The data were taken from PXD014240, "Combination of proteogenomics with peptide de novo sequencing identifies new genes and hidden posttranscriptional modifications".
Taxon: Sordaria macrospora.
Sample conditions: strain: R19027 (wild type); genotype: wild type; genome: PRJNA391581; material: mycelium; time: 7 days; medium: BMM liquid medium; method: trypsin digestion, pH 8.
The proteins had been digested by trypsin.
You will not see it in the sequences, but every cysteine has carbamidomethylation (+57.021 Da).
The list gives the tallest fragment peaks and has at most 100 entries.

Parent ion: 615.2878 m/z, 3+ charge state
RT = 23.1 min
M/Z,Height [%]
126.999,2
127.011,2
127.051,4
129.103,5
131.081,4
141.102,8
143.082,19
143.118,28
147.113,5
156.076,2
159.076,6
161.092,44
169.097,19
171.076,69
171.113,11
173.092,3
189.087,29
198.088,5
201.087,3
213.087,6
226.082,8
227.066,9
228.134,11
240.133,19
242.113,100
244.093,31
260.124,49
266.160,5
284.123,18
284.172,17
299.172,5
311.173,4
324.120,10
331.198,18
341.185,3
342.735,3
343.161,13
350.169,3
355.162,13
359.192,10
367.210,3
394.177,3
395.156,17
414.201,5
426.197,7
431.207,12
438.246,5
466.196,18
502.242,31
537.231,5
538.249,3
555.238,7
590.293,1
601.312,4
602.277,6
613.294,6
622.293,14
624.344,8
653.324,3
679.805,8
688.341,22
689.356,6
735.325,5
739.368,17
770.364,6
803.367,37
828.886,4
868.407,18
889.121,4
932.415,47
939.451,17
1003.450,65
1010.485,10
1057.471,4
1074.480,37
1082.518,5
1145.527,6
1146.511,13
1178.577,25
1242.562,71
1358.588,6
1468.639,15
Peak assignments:
y1	147.113
y2	284.172
y3	431.207
y4	502.242
y5	601.312
y6	688.341
y7	803.367
y8	932.415
y9	1003.450
y10	1074.480
y11	1145.527
y12	1242.562
b2	189.087
b3	260.124
b4	359.192
b6	602.277
b8	770.364
y1-H2O	129.103
y2-H2O	266.160
y3-CH4SO	367.210
y4-CH4SO	438.246
y6-CH4SO	624.344
y7-CH4SO	739.368
y9-CH4SO	939.451
y10-CH4SO	1010.485
y10-NH3	1057.471
y12-CH4SO	1178.577
y14-NH3	1468.639
b2-H2O	171.076
b3-H2O	242.113
b4-H2O	341.185
a2	161.092
a4	331.198
int. SA-CO	131.081
int. PA-CO	141.102
int. AA	143.082
int. AV-CO	143.118
int. SA	159.076
int. PA	169.097
int. AV	171.113
int. AE-CO	173.092
int. AE	201.087
int. DP	213.087
int. VQ	228.134
int. PAA	240.133
int. QD	244.093
int. DPA	284.123
int. AVQ	299.172
int. PAAA	311.173
int. VQD	343.161
int. DPAA	355.162
int. AVQD	414.201
int. PAAAED	555.238
Best candidate: TSAVQDPAAAEDSVAM(+15.99)HK, high
Modifications: oxidation on M16; Molecular formula: C75H122N22O30S; Precursor mass error: -0.1 ppm; Intensity explained: 84%; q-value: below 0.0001; Species: Sordaria macrospora; Observed mass: 1842.842 Da; Residues the ladder does not order: T1-S2, Q5-D6